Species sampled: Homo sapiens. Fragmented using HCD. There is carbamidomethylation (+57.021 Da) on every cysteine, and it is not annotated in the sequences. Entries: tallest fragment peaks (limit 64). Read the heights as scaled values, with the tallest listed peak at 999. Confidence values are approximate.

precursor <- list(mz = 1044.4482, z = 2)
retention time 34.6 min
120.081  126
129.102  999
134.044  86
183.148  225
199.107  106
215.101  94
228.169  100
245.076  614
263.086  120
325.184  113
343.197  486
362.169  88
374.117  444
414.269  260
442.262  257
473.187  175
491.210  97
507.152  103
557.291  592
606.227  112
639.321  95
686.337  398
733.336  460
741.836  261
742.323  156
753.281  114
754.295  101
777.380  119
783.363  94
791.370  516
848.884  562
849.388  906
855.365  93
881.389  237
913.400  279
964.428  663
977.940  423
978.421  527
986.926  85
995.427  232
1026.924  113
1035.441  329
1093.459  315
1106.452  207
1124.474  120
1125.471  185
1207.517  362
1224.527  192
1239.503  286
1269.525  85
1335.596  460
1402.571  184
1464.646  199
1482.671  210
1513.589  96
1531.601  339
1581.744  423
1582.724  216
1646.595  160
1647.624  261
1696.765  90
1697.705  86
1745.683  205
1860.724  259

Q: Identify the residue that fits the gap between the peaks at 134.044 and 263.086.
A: The gap comes to 129.042. The residue that fits is glutamate (E), residue mass 129.043.

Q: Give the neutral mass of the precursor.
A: 2086.882 Da, from (m/z − 1.00728) × 2.

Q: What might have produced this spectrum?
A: {"KVDVDEYDENKFVDEED": "very strong"}

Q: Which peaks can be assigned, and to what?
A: imm. F at 120.081 | y(1) at 134.044 | int VD at 215.101 | b(2) at 228.169 | y(2)-H2O at 245.076 | y(2) at 263.086 | b(3)-H2O at 325.184 | b(3) at 343.197 | int FVD at 362.169 | y(3)-H2O at 374.117 | a(4) at 414.269 | b(4) at 442.262 | int VDEE at 473.187 | int FVDE at 491.210 | y(4) at 507.152 | b(5) at 557.291 | y(5) at 606.227 | b(6) at 686.337 | b(12)-NH3(2+) at 733.336 | b(12)(2+) at 741.836 | y(6) at 753.281 | b(13)(2+) at 791.370 | b(14)(2+) at 848.884 | b(7) at 849.388 | y(7) at 881.389 | b(15)(2+) at 913.400 | b(8) at 964.428 | b(16)(2+) at 977.940 | y(8)-NH3 at 978.421 | y(8) at 995.427 | precursor-H2O(2+) at 1035.441 | b(9) at 1093.459 | y(9)-H2O at 1106.452 | y(9) at 1124.474 | b(10) at 1207.517 | y(10) at 1239.503 | b(11) at 1335.596 | y(11) at 1402.571 | b(12)-H2O at 1464.646 | b(12) at 1482.671 | y(12)-H2O at 1513.589 | y(12) at 1531.601 | b(13) at 1581.744 | b(14) at 1696.765 | y(14) at 1745.683 | y(15) at 1860.724

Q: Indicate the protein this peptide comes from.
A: Actin-related protein 2/3 complex subunit 5 (ARPC5, O15511), residues 13 to 29.

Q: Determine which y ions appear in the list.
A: y1, y2, y4, y5, y6, y7, y8, y9, y10, y11, y12, y14 and y15.

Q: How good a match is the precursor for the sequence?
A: From the calculated m/z, 1044.4500, an error of -1.7 ppm follows.

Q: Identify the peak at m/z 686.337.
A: m/z 686.337 = b(6); the first 6 residues (KVDVDE), charge 1+.